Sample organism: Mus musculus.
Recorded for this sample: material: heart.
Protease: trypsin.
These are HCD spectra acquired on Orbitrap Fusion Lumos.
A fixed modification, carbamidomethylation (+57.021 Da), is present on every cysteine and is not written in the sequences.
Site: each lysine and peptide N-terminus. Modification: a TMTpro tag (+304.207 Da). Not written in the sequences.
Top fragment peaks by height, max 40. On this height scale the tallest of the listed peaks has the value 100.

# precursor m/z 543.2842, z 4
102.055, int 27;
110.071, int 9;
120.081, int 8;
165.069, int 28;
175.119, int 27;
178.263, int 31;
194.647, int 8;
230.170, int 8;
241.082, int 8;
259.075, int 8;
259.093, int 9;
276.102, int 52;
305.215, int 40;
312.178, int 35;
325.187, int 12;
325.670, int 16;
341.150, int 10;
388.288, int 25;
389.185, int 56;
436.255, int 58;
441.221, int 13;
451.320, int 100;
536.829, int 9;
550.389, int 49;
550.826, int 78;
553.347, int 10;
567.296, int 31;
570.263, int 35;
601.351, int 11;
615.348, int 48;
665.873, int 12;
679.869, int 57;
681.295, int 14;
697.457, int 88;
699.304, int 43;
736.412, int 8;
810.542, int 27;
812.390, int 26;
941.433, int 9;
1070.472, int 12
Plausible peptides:
- MMTKEELEEEHR, secure, 99%
Mods: only the fixed ones
Monoisotopic mass: 2169.1055 Da
Mass error: +1.0 ppm
Residues the ladder does not order: T3-K4
Fragment assignments: 102.06 is imm. E; 110.07 is imm. H; 175.12 is y1; 241.08 is int EE-H2O; 259.09 is int EE; 305.22 is intact tag; 312.18 is y2; 341.15 is y5-H2O++; 436.26 is b1; 441.22 is y3; 550.83 is b4++; 567.30 is b2; 570.26 is y4; 615.35 is b5++; 679.87 is b6++; 681.30 is y5-H2O; 699.30 is y5; 736.41 is b7++; 812.39 is y6; 941.43 is y7; 1070.47 is y8